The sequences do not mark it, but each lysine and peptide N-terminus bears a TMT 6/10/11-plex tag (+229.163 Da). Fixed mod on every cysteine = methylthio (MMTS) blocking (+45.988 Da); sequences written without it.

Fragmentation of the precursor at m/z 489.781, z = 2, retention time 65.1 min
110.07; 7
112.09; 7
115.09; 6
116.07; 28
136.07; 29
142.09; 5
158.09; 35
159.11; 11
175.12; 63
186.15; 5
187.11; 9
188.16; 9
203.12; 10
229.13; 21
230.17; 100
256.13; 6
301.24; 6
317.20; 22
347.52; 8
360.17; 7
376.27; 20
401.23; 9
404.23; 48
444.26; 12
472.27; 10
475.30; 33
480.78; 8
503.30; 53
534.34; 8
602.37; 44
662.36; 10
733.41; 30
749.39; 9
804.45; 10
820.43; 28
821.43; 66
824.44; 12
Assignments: immonium R-17 = 112.09, y1-17 = 158.09, SV-28 internal = 159.11, y1 = 175.12, SV internal = 187.11, y2-17 = 229.13, intact tag = 230.17, b1 = 317.20, y3-17 = 360.17, b2 = 404.23, a3 = 475.30, parent-18(2+) = 480.78, b3 = 503.30, b4 = 602.37, y6 = 662.36, b5 = 733.41, b6 = 804.45
Best candidate: SSVVMAR (0.98)
Theoretical neutral mass: 977.5531 Da
Matched intensity: 63%
Bond coverage: 6 of 6
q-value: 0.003
Protein's organism: Rattus norvegicus
Measured neutral mass: 977.547 Da
Stretches of unproven order: none

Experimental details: The study covers Mus musculus and Rattus norvegicus. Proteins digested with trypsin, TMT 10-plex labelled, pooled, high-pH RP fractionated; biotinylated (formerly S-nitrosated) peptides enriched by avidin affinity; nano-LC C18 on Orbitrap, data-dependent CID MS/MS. Proteins were proteolysed with trypsin. MS used: Q Exactive HF.